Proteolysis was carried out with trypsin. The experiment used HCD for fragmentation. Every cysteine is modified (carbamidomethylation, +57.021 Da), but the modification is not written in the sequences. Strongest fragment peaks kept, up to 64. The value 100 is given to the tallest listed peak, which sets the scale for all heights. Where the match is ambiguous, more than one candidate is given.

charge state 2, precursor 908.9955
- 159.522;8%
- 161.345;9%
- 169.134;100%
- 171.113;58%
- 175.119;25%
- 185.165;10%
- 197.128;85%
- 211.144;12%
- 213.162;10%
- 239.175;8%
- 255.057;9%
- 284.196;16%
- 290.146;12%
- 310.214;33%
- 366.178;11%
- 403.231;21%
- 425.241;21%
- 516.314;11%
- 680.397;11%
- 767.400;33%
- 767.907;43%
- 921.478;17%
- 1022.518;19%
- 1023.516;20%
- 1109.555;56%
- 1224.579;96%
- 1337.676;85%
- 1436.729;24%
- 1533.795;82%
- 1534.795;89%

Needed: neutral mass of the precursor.
Subtract 1.00728 from the m/z and multiply the result by 2: 1815.976 Da.

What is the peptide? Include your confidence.
AVLPVIDSTNQYLLDR [0.99]

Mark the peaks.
{"PV-CO internal": 169.134, "b2": 171.113, "y1": 175.119, "PV internal": 197.128, "LP internal": 211.144, "b3": 284.196, "y2": 290.146, "VLP internal": 310.214, "y3": 403.231, "PVID internal": 425.241, "y4": 516.314, "y13++": 767.400, "y13++ isotope": 767.907, "y7": 921.478, "y8": 1022.518, "y8 isotope": 1023.516, "y9": 1109.555, "y10": 1224.579, "y11": 1337.676, "y12": 1436.729, "y13": 1533.795, "y13 isotope": 1534.795}

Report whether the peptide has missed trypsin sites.
No.

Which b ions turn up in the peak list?
b2 and b3.

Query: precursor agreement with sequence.
Expected m/z 908.9938; deviation +1.9 ppm.